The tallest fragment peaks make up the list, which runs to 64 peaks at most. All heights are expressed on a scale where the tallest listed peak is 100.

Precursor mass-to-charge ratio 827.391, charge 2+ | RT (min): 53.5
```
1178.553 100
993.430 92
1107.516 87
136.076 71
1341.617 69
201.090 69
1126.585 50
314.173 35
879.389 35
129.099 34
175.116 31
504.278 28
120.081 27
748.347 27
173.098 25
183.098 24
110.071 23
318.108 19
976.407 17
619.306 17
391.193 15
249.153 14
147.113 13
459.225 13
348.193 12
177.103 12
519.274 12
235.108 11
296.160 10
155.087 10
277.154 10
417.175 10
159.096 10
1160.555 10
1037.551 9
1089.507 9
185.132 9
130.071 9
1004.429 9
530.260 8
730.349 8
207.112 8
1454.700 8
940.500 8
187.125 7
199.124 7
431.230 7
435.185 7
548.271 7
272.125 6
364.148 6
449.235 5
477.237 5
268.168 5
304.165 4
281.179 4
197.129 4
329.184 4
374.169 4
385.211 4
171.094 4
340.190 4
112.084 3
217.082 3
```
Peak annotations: immonium Y 136.076 | y1 175.116 | b3-H2O 296.160 | y2 304.165 | b3 314.173 | int(YAL) 348.193 | y3-NH3 374.169 | y3 391.193 | b4-H2O 459.225 | b4 477.237 | y4 504.278 | b5-H2O 530.260 | b5 548.271 | y5 619.306 | y6 748.347 | y7 879.389 | y8-NH3 976.407 | y8 993.430
Best hit: E[Methyl]AVYALNMEDISER
Estimated confidence: about even, 45%
Precursor neutral mass: 1652.767 Da

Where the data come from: Sample species: Acipenser baerii. Seminal plasma by double centrifugation, 3 kDa concentration; TCEP reduction, MMTS alkylation, trypsin digestion, HLB desalting; Evosep One with C18 column, Orbitrap Exploris 480 DDA HCD, four MS1 ranges (350-600, 600-800, 800-1400, 350-1400 m/z). Conditions of this sample: material: seminal plasma; treatment: LH-RH injection. For digestion, trypsin was used. Run on Orbitrap Exploris 480.